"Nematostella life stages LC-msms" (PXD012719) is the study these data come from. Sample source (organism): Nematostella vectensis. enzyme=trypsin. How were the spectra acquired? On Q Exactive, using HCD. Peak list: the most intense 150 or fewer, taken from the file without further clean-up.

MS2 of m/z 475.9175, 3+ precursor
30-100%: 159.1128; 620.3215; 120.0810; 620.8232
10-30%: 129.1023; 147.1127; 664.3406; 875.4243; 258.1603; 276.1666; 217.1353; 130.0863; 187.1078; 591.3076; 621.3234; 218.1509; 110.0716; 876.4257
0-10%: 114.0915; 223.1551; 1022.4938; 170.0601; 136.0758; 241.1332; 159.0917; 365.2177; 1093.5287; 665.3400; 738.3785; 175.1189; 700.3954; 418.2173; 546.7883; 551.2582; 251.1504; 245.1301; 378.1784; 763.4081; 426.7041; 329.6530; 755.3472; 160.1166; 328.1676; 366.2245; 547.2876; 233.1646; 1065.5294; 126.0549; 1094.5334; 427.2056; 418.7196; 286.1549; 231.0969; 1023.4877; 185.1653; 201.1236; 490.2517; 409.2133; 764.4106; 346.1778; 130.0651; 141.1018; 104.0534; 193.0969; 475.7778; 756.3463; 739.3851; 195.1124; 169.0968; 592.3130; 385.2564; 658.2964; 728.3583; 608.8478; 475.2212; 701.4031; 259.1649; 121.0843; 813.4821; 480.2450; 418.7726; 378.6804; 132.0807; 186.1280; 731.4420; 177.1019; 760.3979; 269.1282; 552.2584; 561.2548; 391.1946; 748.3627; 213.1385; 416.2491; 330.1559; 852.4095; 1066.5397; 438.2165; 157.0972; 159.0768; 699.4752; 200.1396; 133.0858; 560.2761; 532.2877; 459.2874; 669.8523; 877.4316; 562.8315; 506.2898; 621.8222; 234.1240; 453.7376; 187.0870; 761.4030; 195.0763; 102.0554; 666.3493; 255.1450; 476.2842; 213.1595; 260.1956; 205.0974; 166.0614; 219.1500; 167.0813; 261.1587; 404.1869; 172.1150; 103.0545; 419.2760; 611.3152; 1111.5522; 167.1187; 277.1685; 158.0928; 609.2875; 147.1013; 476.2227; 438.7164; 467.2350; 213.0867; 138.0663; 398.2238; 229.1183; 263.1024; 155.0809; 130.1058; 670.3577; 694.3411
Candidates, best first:
* SVFIRDVEDFAK, probability 0.99
Monoisotopic mass: 1424.7300 Da
Precursor error: +0.5 ppm
Cleavages seen: 8 of 11
Protein: Actin-interacting protein 1 (NEMVEDRAFT_v1g164461, A7RZB4)
Organism: Nematostella vectensis
Neutral mass: 1424.731 Da
Interpreted peaks:
ion	m/z
y1	147.1127
y2	218.1509
y3	365.2177
y4	480.2450
y5	609.2875
y9^2	546.7883
y10^2	620.3215
y11^2	669.8523
b2	187.1078
y1-H2O	129.1023
y1-NH3	130.0863
y2-H2O	200.1396
y2-NH3	201.1236
y10-H2O^2	611.3152
b2-H2O	169.0968
a2	159.1128
int FIRD	532.2877
E immonium	102.0554
F immonium	120.0810
F immonium 13C	121.0843
y1-H2O 13C	130.1058
a2 13C	160.1166
y9^2 13C	547.2876
y10^2 13C	620.8232
y10^2 13C2	621.3234
y10^2 13C3	621.8222
y11^2 13C	670.3577